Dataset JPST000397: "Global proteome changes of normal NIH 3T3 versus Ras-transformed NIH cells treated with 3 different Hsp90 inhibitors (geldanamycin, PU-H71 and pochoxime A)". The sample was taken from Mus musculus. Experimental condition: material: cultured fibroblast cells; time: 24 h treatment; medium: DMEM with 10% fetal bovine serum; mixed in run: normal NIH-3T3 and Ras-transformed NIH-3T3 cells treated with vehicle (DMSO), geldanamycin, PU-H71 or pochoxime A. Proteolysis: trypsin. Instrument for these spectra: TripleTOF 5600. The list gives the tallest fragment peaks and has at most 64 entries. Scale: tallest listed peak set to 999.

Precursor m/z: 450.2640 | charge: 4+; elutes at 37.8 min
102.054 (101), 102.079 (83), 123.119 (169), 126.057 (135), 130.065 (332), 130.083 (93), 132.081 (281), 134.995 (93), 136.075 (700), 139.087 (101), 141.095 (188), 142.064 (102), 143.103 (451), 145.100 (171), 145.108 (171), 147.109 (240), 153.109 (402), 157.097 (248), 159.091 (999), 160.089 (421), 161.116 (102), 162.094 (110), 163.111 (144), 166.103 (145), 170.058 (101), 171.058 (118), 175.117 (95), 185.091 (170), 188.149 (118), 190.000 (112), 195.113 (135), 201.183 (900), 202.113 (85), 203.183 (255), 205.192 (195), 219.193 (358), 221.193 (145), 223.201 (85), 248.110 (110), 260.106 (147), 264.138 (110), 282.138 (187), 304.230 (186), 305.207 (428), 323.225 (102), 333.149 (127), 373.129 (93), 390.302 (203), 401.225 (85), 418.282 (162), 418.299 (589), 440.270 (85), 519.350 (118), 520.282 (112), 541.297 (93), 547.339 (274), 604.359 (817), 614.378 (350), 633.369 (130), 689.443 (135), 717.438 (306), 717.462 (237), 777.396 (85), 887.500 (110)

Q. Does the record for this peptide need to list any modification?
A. Yes. Modification(s): an iTRAQ 8-plex tag on the N-terminus and an iTRAQ 8-plex tag on K10.

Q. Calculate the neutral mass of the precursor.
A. The expression (m/z − 1.00728) × 4 evaluates to 1797.027 Da.

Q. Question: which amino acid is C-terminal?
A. Lysine, K.

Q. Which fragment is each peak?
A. y2 at 614.378; y4 at 887.500; y6 2+ at 541.297; b1 at 418.299; b2 at 547.339; b3 at 604.359; b4 at 717.438; a1 at 390.302; a2 at 519.350; a4 at 689.443; imm(E) at 102.054; imm(Y) at 136.075; imm(W) at 159.091

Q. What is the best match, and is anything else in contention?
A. [+304.2054]-IEGLPPSWYK[+304.2054]
Certainty: 98%

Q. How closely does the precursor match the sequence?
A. The error is -1.0 ppm relative to the theoretical m/z of 450.2644.

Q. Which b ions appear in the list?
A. b1, b2, b3 and b4.

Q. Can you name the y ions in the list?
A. y2, y4 and y6.

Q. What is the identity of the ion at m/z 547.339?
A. Ion b2 is the peak at m/z 547.339: the first 2 residues (IE), charge 1+.